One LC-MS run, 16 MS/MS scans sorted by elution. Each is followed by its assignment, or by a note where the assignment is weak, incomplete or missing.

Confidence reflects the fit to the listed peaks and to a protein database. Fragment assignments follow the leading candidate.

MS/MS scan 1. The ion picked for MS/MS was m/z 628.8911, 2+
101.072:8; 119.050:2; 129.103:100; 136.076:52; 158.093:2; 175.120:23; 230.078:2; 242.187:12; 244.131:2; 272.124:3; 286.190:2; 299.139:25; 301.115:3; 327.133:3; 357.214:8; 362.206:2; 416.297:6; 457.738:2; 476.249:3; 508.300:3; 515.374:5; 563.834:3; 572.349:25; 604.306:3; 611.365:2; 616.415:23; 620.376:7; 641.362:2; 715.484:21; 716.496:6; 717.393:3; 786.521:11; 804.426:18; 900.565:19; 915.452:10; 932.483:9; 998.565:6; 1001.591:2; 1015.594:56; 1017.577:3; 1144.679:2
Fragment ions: y(1) +R (175.120) | y(3) +IK (416.297) | y(5) +TV (616.415) | y(6) +V (715.484) | y(7) +A (786.521) | y(8) +N (900.565) | y(9) +D (1015.594) | y(9)^2 (508.300) | y(10)^2 +K (572.349) | b(2) +LK (242.187) | b(3) +D (357.214) | b(6) +NAV (641.362) | y(1)-NH3 (158.093) | y(2)-NH3 (286.190) | y(9)-NH3 (998.565) | y(10)-NH3^2 (563.834) | p-NH3^2 (620.376) | int DN (230.078) | int KD (244.131) | int DNA (301.115)
First choice: LKDNAVTVIKR
Conf.: almost certain
Intensity explained: 47%; Residues the ladder does not order: T7-V8, I9-K10
Probably co-isolated: YYQSLQNSQK [z=2] - b(2) (327.133) | y(3) (362.206) | y(4) (476.249) | y(5) (604.306) | y(6) (717.393) | y(7) (804.426) | y(8) (932.483)

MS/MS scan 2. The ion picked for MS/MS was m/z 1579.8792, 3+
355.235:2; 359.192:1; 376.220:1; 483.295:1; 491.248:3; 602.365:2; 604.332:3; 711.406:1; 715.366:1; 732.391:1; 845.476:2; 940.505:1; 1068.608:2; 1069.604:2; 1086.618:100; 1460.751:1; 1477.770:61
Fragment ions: -
First choice: none found

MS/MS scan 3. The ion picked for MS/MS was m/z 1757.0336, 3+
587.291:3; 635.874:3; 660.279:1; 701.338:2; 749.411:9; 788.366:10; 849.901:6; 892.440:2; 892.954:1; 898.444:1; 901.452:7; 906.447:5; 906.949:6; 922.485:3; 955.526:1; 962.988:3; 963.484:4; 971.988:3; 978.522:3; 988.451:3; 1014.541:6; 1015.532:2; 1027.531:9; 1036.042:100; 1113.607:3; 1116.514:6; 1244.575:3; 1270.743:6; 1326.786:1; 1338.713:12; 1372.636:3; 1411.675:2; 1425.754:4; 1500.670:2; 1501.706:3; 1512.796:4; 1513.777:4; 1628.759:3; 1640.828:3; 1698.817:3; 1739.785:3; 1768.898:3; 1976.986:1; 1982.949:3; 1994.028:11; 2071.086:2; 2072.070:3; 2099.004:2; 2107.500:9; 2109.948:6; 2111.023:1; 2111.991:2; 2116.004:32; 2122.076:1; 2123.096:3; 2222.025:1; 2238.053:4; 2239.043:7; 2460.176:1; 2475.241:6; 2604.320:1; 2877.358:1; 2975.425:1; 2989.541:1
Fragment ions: -
First choice: not identified

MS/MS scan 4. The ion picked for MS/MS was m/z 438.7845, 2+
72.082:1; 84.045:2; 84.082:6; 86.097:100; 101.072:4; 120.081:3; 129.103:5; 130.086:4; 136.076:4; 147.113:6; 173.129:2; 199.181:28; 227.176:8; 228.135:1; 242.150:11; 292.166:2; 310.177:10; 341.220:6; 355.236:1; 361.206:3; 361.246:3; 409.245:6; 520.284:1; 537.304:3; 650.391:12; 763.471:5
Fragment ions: y(1) +K (147.113) | y(2) +Y (310.177) | y(3) +V (409.245) | y(4) +Q (537.304) | y(5) +L (650.391) | y(6) +L (763.471) | b(2) +LL (227.176) | y(1)-H2O (129.103) | y(1)-NH3 (130.086) | y(2)-H2O (292.166) | a(2) (199.181) | int QV (228.135) | int LQ (242.150) | int LQV (341.220) | int LLQ (355.236) | imm(V) (72.082) | imm(Q-NH3) (84.045) | imm(K-NH3) (84.082) | imm(L/I) (86.097) | imm(Q) (101.072) | imm(Y) (136.076)
First choice: LLLQVYK
Conf.: almost certain
Intensity explained: 95%; Residues the ladder does not order: none

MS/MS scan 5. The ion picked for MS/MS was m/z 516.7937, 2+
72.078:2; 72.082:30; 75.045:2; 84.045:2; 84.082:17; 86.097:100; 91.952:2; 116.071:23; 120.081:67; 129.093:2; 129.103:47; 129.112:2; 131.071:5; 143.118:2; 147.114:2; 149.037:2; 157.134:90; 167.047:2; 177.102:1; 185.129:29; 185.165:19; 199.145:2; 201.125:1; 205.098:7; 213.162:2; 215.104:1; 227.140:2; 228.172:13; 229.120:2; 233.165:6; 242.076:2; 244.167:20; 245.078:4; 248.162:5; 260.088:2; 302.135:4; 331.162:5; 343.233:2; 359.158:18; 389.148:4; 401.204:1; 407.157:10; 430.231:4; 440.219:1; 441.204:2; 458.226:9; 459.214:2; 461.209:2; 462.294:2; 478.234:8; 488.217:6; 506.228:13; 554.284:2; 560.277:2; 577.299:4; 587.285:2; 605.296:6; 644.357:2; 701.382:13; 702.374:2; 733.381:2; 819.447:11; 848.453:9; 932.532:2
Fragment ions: y(1) +P (116.071) | y(2) +K (244.167) | y(3) +V (343.233) | y(6) +SDV (644.357) | y(7) +G (701.382) | y(8) +F (848.453) | b(2) +AL (185.129) | y(2)-NH3 (227.140) | a(2) (157.134) | int FG-CO (177.102) | int VV (199.145) | int FG (205.098) | int DV (215.104) | int VK (228.172) | int GSD-H2O (242.076) | int GSD (260.088) | int SDV (302.135) | int GSDV (359.158) | int SDVV (401.204) | int FGSD (407.157) | imm(V) (72.082) | imm(K-NH3) (84.082) | imm(L/I) (86.097) | imm(F) (120.081)
First choice: ALFGSDVVKP
Conf.: more likely than not

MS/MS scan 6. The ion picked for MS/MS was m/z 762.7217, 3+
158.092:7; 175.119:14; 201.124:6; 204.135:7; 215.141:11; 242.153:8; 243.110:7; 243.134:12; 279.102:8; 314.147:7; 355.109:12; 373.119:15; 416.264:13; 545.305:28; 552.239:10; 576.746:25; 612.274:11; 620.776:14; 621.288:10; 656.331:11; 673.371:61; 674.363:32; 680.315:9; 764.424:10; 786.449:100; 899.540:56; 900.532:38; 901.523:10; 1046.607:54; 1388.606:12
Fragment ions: -
First choice: no reliable match

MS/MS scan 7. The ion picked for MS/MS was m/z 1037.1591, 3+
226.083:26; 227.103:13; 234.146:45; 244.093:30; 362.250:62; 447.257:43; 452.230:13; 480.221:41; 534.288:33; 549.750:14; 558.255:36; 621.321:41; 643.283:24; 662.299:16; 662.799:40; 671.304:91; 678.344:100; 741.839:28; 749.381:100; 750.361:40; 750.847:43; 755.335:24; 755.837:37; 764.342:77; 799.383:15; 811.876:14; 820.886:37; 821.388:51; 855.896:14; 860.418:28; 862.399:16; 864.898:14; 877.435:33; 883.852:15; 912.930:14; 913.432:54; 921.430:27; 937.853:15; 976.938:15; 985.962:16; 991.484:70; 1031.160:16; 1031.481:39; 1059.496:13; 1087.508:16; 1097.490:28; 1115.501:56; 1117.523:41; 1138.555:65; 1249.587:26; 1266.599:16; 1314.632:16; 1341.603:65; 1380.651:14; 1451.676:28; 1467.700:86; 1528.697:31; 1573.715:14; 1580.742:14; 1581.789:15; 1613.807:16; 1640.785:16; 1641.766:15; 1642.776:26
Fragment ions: -
First choice: no peptide assigned

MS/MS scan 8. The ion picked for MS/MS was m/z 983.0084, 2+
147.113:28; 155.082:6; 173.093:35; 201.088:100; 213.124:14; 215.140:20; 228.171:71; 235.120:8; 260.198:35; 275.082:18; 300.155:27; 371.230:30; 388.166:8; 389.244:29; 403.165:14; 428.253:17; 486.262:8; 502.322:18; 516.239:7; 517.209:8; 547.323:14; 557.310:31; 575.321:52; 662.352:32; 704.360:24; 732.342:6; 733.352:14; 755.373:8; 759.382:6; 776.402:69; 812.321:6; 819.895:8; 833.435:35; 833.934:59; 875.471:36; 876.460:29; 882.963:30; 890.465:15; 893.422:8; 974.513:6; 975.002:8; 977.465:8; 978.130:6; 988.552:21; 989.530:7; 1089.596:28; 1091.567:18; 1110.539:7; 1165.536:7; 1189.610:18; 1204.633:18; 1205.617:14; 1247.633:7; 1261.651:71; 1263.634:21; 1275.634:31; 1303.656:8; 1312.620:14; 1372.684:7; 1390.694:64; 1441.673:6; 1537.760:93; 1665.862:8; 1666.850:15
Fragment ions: -
First choice: no confident match

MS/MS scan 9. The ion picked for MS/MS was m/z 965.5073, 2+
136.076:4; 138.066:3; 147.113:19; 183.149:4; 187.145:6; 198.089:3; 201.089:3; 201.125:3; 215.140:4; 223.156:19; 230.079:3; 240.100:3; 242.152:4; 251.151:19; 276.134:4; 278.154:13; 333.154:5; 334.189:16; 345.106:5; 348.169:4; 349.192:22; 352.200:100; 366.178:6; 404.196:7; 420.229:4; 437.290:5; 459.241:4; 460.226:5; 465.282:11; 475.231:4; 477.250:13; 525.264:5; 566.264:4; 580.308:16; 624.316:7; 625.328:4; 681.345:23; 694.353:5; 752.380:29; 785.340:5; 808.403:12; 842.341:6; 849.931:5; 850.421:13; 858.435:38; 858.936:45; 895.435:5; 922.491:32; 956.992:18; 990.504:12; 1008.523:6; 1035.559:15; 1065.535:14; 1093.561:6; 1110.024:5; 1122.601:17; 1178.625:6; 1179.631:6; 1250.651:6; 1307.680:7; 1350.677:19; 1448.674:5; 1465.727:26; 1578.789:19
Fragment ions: y(1) +K (147.113) | y(2) +M (278.154) | y(3) +A (349.192) | y(4) +Q (477.250) | y(5) +F (624.316) | y(6) +G (681.345) | y(7) +A (752.380) | y(9) +GL (922.491) | y(10) +L (1035.559) | y(11) +S (1122.601) | y(13) +NN (1350.677) | y(14) +D (1465.727) | y(15) +L (1578.789) | y(16)^2 +H (858.435) | b(2) +TL (215.140) | b(3) +H (352.200) | b(4) +L (465.282) | b(5) +D (580.308) | b(6) +N (694.353) | b(7) +N (808.403) | b(8) +S (895.435) | b(9) +L (1008.523) | b(10) +G (1065.535) | b(11) +L (1178.625) | b(12)^2 +A (625.328) | y(4)-H2O (459.241) | y(4)-NH3 (460.226) | y(14)-NH3 (1448.674) | y(16)-NH3^2 (849.931) | b(3)-H2O (334.189) | b(9)-H2O (990.504) | a(2) (187.145) | a(4) (437.290) | p-NH3^2 (956.992) | int SL (201.125) | int LH-CO (223.156) | int DN (230.079) | int GLA (242.152) | int LH (251.151) | int FQ (276.134) | int HLD (366.178) | int AGFQ (404.196) | y(16)^2 iso1 (858.936) | b(11) iso1 (1179.631)
First choice: TLHLDNNSLGLAGFQAMK
Conf.: almost certain
Intensity explained: 87%; Residues the ladder does not order: T1-L2

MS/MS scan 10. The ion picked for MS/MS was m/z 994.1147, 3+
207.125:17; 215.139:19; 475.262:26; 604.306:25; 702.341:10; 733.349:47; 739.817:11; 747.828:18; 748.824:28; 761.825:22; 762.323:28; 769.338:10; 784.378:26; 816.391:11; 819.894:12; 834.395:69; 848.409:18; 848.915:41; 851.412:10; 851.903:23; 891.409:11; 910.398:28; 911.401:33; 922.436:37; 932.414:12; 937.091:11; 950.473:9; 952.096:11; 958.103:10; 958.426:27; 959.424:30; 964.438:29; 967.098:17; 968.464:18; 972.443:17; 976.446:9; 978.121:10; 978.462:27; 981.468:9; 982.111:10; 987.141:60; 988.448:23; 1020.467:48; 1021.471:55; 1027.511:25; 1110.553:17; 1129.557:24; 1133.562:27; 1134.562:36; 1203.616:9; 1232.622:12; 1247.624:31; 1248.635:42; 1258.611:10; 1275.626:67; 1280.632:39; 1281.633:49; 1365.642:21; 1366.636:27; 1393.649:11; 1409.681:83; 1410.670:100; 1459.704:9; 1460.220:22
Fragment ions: -
First choice: no reliable match

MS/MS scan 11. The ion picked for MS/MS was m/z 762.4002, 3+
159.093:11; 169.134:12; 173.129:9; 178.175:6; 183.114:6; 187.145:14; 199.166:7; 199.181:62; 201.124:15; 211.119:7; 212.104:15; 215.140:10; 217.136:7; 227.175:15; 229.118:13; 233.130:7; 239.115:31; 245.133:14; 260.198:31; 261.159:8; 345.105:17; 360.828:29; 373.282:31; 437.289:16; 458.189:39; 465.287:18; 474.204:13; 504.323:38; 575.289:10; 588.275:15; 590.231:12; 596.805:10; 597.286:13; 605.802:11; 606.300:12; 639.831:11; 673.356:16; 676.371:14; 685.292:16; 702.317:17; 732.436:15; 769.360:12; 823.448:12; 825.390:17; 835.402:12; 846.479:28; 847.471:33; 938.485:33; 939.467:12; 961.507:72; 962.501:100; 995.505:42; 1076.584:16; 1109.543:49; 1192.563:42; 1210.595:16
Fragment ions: -
First choice: not identified

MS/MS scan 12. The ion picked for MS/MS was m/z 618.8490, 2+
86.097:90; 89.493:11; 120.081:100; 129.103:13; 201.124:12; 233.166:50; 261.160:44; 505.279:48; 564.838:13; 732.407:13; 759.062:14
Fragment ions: b(2) +FL (261.160) | b(4) +MI (505.279) | b(6) +IN (732.407) | y(1)-H2O (129.103) | a(2) (233.166) | imm(L/I) (86.097) | imm(F) (120.081)
First choice: FLMIINPFNK
Conf.: highly likely
Intensity explained: 88%; Residues the ladder does not order: F1-L2, M3-I4, I5-N6, P7-K10

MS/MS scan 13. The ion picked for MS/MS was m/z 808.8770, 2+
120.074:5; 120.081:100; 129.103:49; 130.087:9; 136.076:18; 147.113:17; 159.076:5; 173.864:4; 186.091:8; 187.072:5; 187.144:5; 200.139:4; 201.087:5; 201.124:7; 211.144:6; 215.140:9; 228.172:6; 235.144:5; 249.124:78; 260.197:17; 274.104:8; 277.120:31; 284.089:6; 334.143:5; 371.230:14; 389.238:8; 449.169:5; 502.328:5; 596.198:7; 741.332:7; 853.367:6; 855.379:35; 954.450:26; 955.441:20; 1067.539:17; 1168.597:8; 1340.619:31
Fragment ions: y(1) +K (147.113) | y(2) +I (260.197) | y(9) (1067.539) | y(10) +T (1168.597) | b(2) +EF (277.120) | b(3) +G (334.143) | b(4) +D (449.169) | y(1)-H2O (129.103) | y(1)-NH3 (130.087) | a(2) (249.124) | int TL-CO (187.144) | int TL (215.140) | int GDT (274.104) | imm(F) (120.081) | imm(Y) (136.076)
First choice: EFGDTTLDNSNYIK
Conf.: highly likely
Intensity explained: 62%; Residues the ladder does not order: E1-F2, T6-Y12

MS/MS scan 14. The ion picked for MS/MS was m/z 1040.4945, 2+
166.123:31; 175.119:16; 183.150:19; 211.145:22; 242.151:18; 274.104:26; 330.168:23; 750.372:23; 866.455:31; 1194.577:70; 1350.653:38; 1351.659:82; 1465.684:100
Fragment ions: y(1) +R (175.119) | y(10) (1194.577) | y(12) +GV (1350.653) | y(13) +D (1465.684) | b(3) +GDT (274.104) | int DTL (330.168)
First choice: GDTLDIDGVDDVEEFALTR
Conf.: highly likely
Intensity explained: 55%; Residues the ladder does not order: G1-T3, L4-I6, G8-V9, D10-T18

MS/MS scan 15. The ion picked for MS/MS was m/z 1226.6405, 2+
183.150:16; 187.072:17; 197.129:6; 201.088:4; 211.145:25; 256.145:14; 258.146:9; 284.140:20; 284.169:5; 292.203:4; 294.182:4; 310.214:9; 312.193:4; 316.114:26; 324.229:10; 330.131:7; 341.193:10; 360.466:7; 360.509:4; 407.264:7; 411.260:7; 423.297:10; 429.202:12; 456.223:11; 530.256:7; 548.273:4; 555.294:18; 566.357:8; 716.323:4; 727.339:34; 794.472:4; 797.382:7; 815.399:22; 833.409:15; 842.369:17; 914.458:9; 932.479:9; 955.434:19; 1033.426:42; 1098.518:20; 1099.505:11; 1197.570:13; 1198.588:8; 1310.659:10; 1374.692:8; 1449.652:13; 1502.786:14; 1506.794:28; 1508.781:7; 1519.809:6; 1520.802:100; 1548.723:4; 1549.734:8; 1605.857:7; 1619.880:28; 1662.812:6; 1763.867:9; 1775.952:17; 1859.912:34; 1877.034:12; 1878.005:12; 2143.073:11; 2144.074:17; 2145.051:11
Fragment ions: -
First choice: no confident match

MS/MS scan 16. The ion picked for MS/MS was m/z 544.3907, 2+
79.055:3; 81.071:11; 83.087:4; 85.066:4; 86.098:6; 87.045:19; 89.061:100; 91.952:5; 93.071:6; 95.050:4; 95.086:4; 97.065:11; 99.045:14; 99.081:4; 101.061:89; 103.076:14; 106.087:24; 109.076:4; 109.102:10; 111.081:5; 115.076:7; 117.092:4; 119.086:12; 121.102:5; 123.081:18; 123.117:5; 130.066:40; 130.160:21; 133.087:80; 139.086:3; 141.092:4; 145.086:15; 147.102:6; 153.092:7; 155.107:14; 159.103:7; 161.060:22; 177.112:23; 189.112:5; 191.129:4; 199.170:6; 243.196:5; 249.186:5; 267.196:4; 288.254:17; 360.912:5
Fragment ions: -
First choice: no confident match

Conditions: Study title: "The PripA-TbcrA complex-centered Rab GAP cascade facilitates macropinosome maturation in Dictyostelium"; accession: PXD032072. Source species: Dictyostelium discoideum. Digestion of the proteins employed trypsin. Which instrument and fragmentation? Q Exactive and HCD.